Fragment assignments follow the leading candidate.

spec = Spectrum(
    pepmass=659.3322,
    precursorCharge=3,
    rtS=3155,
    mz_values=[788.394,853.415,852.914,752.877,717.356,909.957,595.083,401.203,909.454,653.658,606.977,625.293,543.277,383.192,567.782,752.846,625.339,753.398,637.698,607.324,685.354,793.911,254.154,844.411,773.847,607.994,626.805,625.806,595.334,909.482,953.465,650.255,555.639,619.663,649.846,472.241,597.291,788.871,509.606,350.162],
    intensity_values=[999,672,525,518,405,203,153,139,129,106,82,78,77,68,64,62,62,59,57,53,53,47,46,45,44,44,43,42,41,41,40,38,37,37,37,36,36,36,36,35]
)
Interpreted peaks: [(567.782, "y10²⁺"), (625.293, "y11²⁺"), (717.356, "y13²⁺"), (752.877, "y14²⁺"), (788.394, "y15²⁺"), (852.914, "y16²⁺"), (909.454, "y17²⁺"), (401.203, "b4"), (472.241, "b5"), (543.277, "b6"), (685.354, "y13-CH4SO²⁺"), (383.192, "b4-H2O"), (653.658, "p-NH3³⁺"), (853.415, "y16²⁺+i"), (909.957, "y17²⁺+i")]
ID: ASLEAAIADAEQRGEM[+15.9949]AVK (fairly high)
Precursor mass error: +3.4 ppm; Explained intensity: 76%; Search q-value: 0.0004

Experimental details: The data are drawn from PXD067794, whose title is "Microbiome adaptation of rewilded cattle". The sample under study is from Bos taurus. Sample details: material: feces; setting: rewilded free-ranging herd, forest and coastal foraging; extract: microbial cell protein, in-gel tryptic digest. The peptides come from proteins digested with trypsin. The instrument was timsTOF Pro.